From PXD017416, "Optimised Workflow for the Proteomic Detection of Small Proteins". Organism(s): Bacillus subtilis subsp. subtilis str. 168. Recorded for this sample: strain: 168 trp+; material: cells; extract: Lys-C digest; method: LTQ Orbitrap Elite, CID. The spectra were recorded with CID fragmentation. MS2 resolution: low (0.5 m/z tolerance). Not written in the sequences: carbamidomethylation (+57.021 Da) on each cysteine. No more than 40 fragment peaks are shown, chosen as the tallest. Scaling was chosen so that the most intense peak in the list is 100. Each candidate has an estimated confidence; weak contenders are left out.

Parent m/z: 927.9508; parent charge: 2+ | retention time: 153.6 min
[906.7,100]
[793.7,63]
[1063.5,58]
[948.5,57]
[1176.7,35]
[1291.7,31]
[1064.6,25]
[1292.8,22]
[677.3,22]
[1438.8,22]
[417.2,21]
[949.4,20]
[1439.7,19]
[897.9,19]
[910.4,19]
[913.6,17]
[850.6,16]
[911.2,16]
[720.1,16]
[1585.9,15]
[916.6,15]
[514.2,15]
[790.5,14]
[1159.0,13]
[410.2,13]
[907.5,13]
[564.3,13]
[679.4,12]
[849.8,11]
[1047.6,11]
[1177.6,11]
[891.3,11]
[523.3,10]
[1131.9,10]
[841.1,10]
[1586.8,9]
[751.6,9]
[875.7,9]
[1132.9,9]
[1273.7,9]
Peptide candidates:
  (+43.01)-LIFFDIDGTIYDHDK - 85%
Elemental formula: C86H123N19O27
Monoisotopic mass: 1853.8836 Da
Error: +1.9 ppm
Organism: Bacillus subtilis
Ion assignments: 514.2 (y4), 677.3 (y5), 790.5 (y6), 891.3 (y7), 948.5 (y8), 1063.5 (y9), 1176.7 (y10), 1291.7 (y11), 720.1 (y12^2+), 1585.9 (y13), 793.7 (y13^2+), 417.2 (b3), 564.3 (b4), 679.4 (b5), 523.3 (y9-H2O^2+), 1273.7 (y11-H2O), 841.1 (y14-H2O^2+), 1047.6 (b9-H2O), 1438.8 (y12 or b12-H2O), 949.4 (y8 M+1), 1064.6 (y9 M+1), 1177.6 (y10 M+1), 1292.8 (y11 M+1), 1586.8 (y13 M+1)